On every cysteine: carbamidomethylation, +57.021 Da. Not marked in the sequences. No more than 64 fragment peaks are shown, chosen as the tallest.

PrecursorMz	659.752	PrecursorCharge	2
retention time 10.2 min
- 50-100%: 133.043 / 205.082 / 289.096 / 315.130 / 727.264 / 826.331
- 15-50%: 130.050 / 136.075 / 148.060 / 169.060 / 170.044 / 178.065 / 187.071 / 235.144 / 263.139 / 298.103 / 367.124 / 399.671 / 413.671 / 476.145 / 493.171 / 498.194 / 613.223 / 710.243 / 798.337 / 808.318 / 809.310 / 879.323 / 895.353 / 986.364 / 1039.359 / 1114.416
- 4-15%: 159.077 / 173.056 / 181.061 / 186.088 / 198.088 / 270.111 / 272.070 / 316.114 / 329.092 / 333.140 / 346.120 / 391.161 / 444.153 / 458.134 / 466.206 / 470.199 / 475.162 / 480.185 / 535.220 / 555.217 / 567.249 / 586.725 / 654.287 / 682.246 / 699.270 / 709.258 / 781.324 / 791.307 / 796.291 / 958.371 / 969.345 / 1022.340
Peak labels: 148.06: y1, 205.08: y2, 333.14: y3, 493.17: y4, 958.37: y8, 173.06: b2, 498.19: b5, 613.22: b6, 727.26: b7, 826.33: b8, 413.67: b8(2+), 986.36: b9, 1114.42: b10, 130.05: y1-18, 187.07: y2-18, 315.13: y3-18, 316.11: y3-17, 475.16: y4-18, 476.15: y4-17, 480.19: b5-18, 709.26: b7-18, 710.24: b7-17, 808.32: b8-18, 809.31: b8-17, 969.35: b9-17, 470.20: a5, 699.27: a7, 798.34: a8, 186.09: internal-QG, 289.10: internal-CQ, 346.12: internal-CQG, 466.21: internal-HDNV, 133.04: immonium C(cam)
Leading candidate: GDSTHDNVCQGE
Probability correct: 99%
Molecular formula: C49H75N17O24S
Share of listed intensity explained: 67%
Bond coverage: 9 of 11
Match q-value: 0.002
From protein: TNF receptor superfamily member 11b (TNFRSF11B, A0A8C6Y9M9)
Location: 177-188
Termini: one end was not made by the enzyme
Order not shown by the fragments: G1-D2, S3-T4

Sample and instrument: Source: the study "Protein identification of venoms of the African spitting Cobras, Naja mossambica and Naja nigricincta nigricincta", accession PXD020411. Organisms in this study: Naja mossambica and Naja nigricincta nigricincta. Venom separated by SDS-PAGE (silver-stained or unstained) and in-gel trypsin digested, or acetonitrile-precipitated supernatant analysed undigested or in-solution digested; nano-LC C18 (15 cm) on Q Exactive / Q Exactive HF, DDA with repeated runs using exclusion lists. The sample: material: venom; extract: unstained SDS-PAGE, in-gel trypsin digestion; method: DDA re-run with precursor exclusion list. Digest: trypsin.